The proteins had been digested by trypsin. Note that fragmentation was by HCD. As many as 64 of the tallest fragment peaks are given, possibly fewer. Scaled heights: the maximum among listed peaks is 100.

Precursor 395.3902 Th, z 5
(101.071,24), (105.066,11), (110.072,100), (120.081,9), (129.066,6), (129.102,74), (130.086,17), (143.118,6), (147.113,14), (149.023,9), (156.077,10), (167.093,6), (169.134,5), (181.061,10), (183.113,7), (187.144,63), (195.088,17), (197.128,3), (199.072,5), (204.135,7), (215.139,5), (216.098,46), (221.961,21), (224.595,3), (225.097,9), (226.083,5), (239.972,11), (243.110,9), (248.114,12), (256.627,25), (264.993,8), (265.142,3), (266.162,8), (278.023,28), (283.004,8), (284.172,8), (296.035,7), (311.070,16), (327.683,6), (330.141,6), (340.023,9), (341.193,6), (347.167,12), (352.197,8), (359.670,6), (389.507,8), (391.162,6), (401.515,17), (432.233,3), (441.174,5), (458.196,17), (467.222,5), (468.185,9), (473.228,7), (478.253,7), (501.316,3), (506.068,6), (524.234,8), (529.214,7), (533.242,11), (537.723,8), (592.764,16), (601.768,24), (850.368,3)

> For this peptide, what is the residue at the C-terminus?
K (lysine).

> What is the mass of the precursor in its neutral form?
1971.915 Da, i.e. (m/z − 1.00728) × 5.

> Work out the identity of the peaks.
147.113 y1 +K, 284.172 y2 +H, 341.193 y3 +G, 478.253 y4 +H, 533.242 y9^2, 601.768 y10^2 +H, 401.515 y10^3, 216.098 b2 +SQ, 330.141 b3 +N, 458.196 b4 +Q, 129.102 y1-H2O, 130.086 y1-NH3, 266.162 y2-H2O, 359.670 y6-NH3^2, 524.234 y9-H2O^2, 592.764 y10-H2O^2, 199.072 b2-NH3, 441.174 b4-NH3, 352.197 int(TIH), 468.185 int(HSQD), 101.071 immonium Q, 110.072 immonium H

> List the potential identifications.
* SQNQVTIHSQDQEHGHK - 99%

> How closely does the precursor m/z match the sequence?
From the calculated m/z, 395.3902, an error of 0.0 ppm follows.

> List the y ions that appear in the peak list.
y1, y2, y3, y4, y9 and y10.

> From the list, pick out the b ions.
b2, b3 and b4.